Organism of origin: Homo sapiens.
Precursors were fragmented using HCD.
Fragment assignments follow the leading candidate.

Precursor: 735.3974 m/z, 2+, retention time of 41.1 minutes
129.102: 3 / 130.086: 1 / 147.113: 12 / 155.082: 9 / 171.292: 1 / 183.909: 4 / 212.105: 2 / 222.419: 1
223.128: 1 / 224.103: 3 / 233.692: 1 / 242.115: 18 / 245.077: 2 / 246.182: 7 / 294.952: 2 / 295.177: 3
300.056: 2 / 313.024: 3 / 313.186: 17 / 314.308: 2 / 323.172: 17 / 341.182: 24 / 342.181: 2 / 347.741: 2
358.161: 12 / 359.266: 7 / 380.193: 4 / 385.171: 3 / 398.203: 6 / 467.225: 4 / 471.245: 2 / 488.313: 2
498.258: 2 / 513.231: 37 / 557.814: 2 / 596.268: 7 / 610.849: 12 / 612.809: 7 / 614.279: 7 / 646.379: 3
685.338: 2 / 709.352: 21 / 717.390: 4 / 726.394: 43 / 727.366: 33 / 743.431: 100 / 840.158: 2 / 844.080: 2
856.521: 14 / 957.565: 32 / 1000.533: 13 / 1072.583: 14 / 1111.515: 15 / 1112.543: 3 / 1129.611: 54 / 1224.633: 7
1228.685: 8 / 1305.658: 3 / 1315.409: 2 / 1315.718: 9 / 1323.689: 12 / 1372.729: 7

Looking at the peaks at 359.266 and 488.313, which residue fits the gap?
That is a gap of 129.047, so it matches glutamate (E) (residue mass 129.043).

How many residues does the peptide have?
Peptide length = 15 residues.

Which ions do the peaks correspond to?
ion	m/z
y1	147.113
y2	246.182
y3	359.266
y4	488.313
y6	646.379
y7	743.431
y8	856.521
y9	957.565
y10	1072.583
y11	1129.611
y12	1228.685
y13	1315.718
y14	1372.729
b2	155.082
b3	242.115
b4	341.182
b5	398.203
b6	513.231
b7	614.279
b8	727.366
b12	1111.515
b13	1224.633
b14	1323.689
y1-H2O	129.102
y1-NH3	130.086
b3-H2O	224.103
b4-H2O	323.172
b5-H2O	380.193
b7-H2O	596.268
b8-H2O	709.352
b14-H2O	1305.658
a4	313.186
prec-H2O^2	726.394
PSAE internal	385.171
PSAEL internal	498.258

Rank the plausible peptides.
PGSVGDTIPSAELVK (0.99)

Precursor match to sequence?
The computed m/z is 735.3959; the error is therefore +2.0 ppm.